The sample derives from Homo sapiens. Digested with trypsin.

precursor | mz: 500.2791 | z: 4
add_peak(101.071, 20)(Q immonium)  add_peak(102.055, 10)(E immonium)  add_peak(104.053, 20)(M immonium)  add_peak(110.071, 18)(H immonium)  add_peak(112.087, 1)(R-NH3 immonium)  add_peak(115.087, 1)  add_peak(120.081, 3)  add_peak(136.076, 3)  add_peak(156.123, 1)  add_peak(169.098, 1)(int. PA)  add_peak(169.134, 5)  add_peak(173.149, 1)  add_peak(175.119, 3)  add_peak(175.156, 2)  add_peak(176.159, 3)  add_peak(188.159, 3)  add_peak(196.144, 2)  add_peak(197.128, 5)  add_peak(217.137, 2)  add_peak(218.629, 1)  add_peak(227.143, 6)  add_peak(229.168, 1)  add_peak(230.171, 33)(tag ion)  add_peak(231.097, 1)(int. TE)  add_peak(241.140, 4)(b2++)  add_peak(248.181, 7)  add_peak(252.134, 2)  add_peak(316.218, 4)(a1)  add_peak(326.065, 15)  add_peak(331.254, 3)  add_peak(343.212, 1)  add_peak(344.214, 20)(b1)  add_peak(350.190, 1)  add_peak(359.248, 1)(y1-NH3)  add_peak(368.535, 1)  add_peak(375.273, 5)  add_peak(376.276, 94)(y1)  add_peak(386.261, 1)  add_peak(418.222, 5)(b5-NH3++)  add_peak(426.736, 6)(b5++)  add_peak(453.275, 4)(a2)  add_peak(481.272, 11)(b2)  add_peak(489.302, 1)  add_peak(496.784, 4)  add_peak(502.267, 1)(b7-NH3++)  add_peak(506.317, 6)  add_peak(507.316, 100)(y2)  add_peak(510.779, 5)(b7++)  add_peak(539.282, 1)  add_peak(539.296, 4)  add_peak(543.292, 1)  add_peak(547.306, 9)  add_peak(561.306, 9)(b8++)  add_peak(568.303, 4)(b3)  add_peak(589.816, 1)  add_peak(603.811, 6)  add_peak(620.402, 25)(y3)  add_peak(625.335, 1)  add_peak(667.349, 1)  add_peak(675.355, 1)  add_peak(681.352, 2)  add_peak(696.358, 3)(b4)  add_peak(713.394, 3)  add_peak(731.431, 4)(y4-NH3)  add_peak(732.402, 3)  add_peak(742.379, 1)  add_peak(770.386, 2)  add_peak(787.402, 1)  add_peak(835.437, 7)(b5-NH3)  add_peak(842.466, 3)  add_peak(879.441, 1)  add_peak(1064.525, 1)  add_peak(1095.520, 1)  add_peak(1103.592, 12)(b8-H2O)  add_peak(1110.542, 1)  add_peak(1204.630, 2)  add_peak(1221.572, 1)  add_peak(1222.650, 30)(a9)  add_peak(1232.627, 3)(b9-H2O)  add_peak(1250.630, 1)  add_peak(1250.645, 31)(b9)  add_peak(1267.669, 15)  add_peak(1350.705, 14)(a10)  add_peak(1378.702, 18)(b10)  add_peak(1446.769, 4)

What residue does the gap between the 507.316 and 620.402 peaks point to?
Observed difference: 113.086. Matching residue: leucine or isoleucine (L/I). Residue mass: 113.084.

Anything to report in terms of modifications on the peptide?
Yes, it carries a TMT 6/10/11-plex tag on the N-terminus and a TMT 6/10/11-plex tag on K13.

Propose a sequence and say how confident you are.
[TMT6plex]-NHSQRPATEQLMK[TMT6plex] [99%]

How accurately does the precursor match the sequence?
Theoretical m/z = 500.2793, thus error = -0.5 ppm.

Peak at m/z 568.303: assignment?
The annotation at m/z 568.303 is b3, which stands for the first 3 residues (NHS), charge 1+.

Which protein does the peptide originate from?
TRAF2 and NCK-interacting protein kinase (TNIK, Q9UKE5), residues 273 to 285.